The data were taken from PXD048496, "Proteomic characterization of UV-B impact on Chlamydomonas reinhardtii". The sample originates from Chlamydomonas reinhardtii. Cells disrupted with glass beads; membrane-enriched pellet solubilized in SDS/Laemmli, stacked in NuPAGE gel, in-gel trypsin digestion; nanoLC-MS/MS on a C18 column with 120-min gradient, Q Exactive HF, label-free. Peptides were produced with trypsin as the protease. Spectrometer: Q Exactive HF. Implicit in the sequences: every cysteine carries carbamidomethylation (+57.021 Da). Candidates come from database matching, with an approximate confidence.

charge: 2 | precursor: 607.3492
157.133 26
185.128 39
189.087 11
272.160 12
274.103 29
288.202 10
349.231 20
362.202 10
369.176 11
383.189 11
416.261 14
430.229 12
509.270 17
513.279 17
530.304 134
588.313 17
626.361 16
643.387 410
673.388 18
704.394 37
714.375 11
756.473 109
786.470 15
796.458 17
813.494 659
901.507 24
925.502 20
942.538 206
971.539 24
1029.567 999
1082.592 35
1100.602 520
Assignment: IASEGILNQIR (99%)
Elemental formula: C52H92N16O17
Monoisotopic mass: 1212.6826 Da
Error: +1.0 ppm
Matched intensity: 93%
Bond coverage: 9 of 10
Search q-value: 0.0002
Protein match: Large ribosomal subunit protein bL9c (CHLRE_12g556050v5, A0A2K3D5T7)
Order not shown by the fragments: I10-R11
Labelled peaks:
157.133 26 (a2)
185.128 39 (b2)
189.087 11 (?)
272.160 12 (b3)
274.103 29 (internal SEG)
288.202 10 (y2)
349.231 20 (?)
362.202 10 (?)
369.176 11 (?)
383.189 11 (b4-H2O)
416.261 14 (y3)
430.229 12 (?)
509.270 17 (?)
513.279 17 (y4-NH3)
530.304 134 (y4)
588.313 17 (?)
626.361 16 (y5-NH3)
643.387 410 (y5)
673.388 18 (?)
704.394 37 (?)
714.375 11 (?)
756.473 109 (y6)
786.470 15 (?)
796.458 17 (?)
813.494 659 (y7)
901.507 24 (?)
925.502 20 (y8-NH3)
942.538 206 (y8)
971.539 24 (?)
1029.567 999 (y9)
1082.592 35 (y10-H2O)
1100.602 520 (y10)